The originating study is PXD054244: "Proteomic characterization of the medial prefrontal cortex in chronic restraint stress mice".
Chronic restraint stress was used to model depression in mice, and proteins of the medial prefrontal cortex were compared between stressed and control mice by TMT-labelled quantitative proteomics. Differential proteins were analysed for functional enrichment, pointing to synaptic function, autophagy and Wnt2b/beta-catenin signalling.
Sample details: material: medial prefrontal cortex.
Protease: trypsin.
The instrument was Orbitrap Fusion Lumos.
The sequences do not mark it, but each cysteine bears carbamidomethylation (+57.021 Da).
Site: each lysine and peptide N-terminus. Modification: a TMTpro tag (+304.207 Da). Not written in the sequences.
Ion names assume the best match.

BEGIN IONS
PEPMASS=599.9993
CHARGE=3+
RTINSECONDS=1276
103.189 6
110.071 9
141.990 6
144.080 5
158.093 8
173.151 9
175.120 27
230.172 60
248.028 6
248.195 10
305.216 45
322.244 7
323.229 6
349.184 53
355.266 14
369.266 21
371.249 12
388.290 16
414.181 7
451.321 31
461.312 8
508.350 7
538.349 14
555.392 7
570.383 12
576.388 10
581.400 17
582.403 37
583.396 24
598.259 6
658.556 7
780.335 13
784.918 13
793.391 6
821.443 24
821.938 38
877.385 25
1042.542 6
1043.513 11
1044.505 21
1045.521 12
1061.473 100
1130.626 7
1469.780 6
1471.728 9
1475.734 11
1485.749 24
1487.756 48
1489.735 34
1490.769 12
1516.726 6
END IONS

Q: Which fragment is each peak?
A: {"175.12": "y(1)", "349.18": "y(3)", "780.34": "y(7)", "877.39": "y(8)", "1061.47": "y(10)", "369.27": "b(1) 2+", "461.31": "b(3) 2+", "538.35": "b(5) 2+", "158.09": "y(1)-NH3", "414.18": "internal PGMQ", "305.22": "cleaved tag"}

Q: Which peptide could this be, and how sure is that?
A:
1) KPSPGMQDSSR, near certain

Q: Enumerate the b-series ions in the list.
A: b1, b3 and b5.

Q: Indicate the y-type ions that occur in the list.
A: y1, y3, y7, y8 and y10.